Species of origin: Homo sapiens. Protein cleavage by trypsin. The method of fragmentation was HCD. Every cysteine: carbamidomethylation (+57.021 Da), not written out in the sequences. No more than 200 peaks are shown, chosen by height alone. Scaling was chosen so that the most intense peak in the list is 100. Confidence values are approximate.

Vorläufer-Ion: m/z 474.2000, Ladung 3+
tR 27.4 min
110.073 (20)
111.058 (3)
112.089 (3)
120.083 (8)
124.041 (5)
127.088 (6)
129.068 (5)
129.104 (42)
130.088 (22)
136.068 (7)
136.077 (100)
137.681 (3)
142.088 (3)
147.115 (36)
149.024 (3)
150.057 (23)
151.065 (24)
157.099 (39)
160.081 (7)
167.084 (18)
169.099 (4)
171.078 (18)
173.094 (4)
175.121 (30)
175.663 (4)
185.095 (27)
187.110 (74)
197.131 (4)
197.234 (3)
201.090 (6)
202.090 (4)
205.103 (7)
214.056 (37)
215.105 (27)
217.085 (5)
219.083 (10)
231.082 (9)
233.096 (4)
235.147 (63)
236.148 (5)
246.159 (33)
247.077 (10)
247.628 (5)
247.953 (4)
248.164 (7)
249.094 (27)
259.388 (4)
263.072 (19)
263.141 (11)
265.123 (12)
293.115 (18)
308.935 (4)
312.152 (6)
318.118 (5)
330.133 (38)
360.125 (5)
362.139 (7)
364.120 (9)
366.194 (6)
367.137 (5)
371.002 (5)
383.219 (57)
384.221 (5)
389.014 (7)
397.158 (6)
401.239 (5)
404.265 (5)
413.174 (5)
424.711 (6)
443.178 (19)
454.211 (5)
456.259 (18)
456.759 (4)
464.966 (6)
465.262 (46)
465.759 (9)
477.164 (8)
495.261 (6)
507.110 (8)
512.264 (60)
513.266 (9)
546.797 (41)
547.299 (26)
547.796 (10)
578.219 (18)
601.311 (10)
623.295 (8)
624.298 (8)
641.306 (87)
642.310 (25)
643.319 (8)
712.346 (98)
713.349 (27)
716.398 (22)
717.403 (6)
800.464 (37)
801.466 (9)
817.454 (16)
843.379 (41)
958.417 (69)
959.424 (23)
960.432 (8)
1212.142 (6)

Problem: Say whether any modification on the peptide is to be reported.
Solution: Reportable modification: yes; oxidation on M2.

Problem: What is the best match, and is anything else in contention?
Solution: {"TM[+15.9949]DVDMAEEHAR": "90%"}

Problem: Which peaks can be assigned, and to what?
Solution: 175.121 (y1 +R), 246.159 (y2 +A), 383.219 (y3 +H), 512.264 (y4 +E), 641.306 (y5 +E), 712.346 (y6 +A), 843.379 (y7 +M), 958.417 (y8 +D), 249.094 (b2 +TM[+15.9949]), 364.120 (b3 +D), 578.219 (b5 +VD), 366.194 (y3-NH3), 247.628 (y4-H2O++), 623.295 (y5-H2O), 312.152 (y5-H2O++), 185.095 (b2-CH4SO), 231.082 (b2-H2O), 318.118 (internal DMA), 330.133 (internal DVD), 110.073 (imm(H)), 112.089 (imm(R-NH3)), 384.221 (y3 isotope), 513.266 (y4 isotope), 642.310 (y5 isotope), 643.319 (y5 2nd isotope), 713.349 (y6 isotope), 959.424 (y8 isotope), 960.432 (y8 2nd isotope)

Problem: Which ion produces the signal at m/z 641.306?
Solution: You are looking at y5 at m/z 641.306, which corresponds to the last 5 residues (EEHAR), charge 1+.

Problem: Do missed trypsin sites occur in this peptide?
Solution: No missed sites.

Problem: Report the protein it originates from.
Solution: Melanoma-associated antigen D4 (MAGED4, Q96JG8), residues 618 to 629.